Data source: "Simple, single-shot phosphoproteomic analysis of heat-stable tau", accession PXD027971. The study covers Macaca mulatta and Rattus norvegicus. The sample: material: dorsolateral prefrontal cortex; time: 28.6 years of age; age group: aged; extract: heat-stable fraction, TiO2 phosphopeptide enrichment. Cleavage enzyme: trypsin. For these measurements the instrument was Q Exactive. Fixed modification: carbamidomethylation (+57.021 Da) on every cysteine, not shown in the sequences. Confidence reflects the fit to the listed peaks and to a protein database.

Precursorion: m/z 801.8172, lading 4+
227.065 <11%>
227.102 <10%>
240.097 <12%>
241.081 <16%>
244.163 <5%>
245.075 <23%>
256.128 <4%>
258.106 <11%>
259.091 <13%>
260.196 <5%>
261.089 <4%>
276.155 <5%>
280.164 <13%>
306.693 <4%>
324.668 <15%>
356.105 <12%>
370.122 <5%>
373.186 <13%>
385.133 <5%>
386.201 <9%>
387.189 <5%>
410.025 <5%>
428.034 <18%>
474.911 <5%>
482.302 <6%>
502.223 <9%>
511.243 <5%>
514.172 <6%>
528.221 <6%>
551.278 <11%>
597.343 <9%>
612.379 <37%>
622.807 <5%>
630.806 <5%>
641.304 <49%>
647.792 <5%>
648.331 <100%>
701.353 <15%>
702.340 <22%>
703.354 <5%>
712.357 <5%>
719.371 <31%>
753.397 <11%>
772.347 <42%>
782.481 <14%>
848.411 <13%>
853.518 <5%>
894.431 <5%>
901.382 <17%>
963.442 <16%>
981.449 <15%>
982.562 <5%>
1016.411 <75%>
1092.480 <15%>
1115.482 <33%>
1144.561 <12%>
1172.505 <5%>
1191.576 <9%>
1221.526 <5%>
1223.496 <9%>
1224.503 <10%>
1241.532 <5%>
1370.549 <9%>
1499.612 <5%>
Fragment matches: y2 +EK at 276.155, y4 +FQ at 551.278, y5 +P at 648.331, y5 2+ at 324.668, y6 +A at 719.371, y7 +E at 848.411, y8 +D at 963.442, y9 +E at 1092.480, y10 +E at 1221.526, b4 at 528.221, b5 +L at 641.304, b6 +M at 772.347, b7 +E at 901.382, b8 +D at 1016.411, b9 +V at 1115.482, b10 +G at 1172.505, y3-H2O at 386.201, y3-NH3 at 387.189, y6-H2O at 701.353, y6-NH3 at 702.340, b11-H3PO4 at 1241.532, b12-H3PO4 at 1370.549, b13-H3PO4 at 1499.612, internal-ED-H2O at 227.065, internal-EQ-H2O at 240.097, internal-EE-H2O at 241.081, internal-ED at 245.075, internal-EQ at 258.106, internal-EE at 259.091, internal-EM at 261.089, internal-PFQ at 373.186
Call: [Gln->pyro-Glu]-QREMLMEDVGS[Phospho]EEEQEEEDEAPFQEK 99%
Modifications: cyclisation to pyroglutamate on the N-terminus and phosphorylation on S11
Calculated monoisotopic mass: 3203.2472 Da
Precursor mass error: -2.3 ppm
Explained intensity: 68%
Bonds covered: 15 of 25
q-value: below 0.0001
Neutral mass: 3203.240 Da
Order not shown by the fragments: Q1-M4, S11-E16, F23-Q24, E25-K26